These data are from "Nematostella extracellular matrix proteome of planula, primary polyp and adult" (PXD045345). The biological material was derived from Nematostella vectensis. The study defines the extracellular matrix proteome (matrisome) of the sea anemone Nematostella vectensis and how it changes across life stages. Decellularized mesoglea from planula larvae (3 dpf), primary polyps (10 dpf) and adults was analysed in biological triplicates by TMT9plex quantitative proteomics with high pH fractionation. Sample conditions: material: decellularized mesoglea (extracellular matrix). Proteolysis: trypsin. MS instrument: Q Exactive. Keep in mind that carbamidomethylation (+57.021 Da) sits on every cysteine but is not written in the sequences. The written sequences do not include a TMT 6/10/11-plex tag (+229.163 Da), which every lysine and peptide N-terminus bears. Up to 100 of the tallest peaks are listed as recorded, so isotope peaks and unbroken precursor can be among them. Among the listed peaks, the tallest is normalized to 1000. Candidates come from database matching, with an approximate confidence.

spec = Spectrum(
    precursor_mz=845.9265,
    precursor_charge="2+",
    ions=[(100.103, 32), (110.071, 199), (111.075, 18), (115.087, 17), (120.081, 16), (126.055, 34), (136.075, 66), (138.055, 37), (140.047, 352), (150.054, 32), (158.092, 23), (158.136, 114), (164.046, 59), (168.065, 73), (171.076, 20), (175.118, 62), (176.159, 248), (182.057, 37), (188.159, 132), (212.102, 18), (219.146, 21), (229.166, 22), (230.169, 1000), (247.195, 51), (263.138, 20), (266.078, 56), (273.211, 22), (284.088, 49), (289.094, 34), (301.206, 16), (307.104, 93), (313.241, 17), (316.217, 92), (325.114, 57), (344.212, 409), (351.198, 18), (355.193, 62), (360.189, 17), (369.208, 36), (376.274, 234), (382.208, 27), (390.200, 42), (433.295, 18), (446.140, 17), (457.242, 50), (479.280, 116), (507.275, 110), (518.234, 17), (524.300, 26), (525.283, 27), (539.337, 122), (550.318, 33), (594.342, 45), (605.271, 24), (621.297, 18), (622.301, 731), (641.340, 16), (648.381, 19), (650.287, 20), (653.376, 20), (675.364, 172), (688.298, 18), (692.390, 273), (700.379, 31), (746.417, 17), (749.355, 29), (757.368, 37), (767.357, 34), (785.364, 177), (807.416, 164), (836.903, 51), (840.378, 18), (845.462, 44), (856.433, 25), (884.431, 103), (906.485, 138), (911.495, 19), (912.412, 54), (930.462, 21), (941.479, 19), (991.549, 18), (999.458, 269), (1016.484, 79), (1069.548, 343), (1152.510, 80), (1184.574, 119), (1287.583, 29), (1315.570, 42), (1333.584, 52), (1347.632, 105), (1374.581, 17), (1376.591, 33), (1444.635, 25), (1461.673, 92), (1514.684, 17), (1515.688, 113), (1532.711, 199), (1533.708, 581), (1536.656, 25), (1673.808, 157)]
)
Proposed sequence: NYDYVDH(+15.99)YK
Probability: 0.90
PTMs: oxidation on H7
Elemental formula: C72[13C]8H113N15[15N]2O23
Precursor mass error: -1.2 ppm
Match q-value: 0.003
Species: Nematostella vectensis
What each peak is: 376.274 [y1+] | 539.337 [y2+] | 692.390 [y3+] | 807.416 [y4+] | 906.485 [y5+] | 1069.548 [y6+] | 1184.574 [y7+] | 1347.632 [y8+] | 344.212 [b1+] | 507.275 [b2+] | 622.301 [b3+] | 785.364 [b4+] | 884.431 [b5+] | 999.458 [b6+] | 1152.510 [b7+] | 1315.570 [b8+] | 675.364 [y3-NH3+] | 605.271 [b3-NH3+] | 767.357 [b4-H2O+] | 316.217 [a1+] | 479.280 [a2+] | 757.368 [a4+] | 856.433 [a5+] | 1287.583 [a8+] | 263.138 [int YV] | 110.071 [Imm-H] | 136.075 [Imm-Y] | 230.169 [whole tag] | 111.075 [Imm-H iso1]